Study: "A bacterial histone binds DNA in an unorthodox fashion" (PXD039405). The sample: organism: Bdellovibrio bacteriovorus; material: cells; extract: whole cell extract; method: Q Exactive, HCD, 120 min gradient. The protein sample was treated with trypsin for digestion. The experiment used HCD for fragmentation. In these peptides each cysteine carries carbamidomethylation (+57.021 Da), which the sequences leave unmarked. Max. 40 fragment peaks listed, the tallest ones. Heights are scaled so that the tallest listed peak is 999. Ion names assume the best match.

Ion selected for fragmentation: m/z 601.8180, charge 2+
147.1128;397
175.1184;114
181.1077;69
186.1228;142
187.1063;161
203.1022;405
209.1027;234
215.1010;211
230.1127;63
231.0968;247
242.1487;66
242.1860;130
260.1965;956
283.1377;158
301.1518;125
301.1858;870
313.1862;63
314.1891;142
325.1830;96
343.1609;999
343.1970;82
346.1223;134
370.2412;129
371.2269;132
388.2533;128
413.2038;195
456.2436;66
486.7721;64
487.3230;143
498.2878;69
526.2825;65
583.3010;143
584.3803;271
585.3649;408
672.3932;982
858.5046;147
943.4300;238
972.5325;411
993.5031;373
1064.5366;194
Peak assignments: 147.1128: y1; 203.1022: a2; 231.0968: b2; 242.1860: y2-H2O; 260.1965: y2; 301.1518: internal DGK; 346.1223: b3; 413.2038: internal PVTD; 486.7721: y9^2; 526.2825: internal PVTDL; 672.3932: y6; 943.4300: b9; 972.5325: y9
Best candidate: TEDGKPVTDLK 99%
Modified residues: none
Calculated mass: 1201.6190 Da
Matched intensity: 43%
Bond coverage: 5 of 10
Protein match: Peptide chain release factor 3 (prfC, Q6ML87)
Residues: 482-492
Species: Bdellovibrio bacteriovorus
Order not shown by the fragments: T1-E2, G4-K5, P6-D9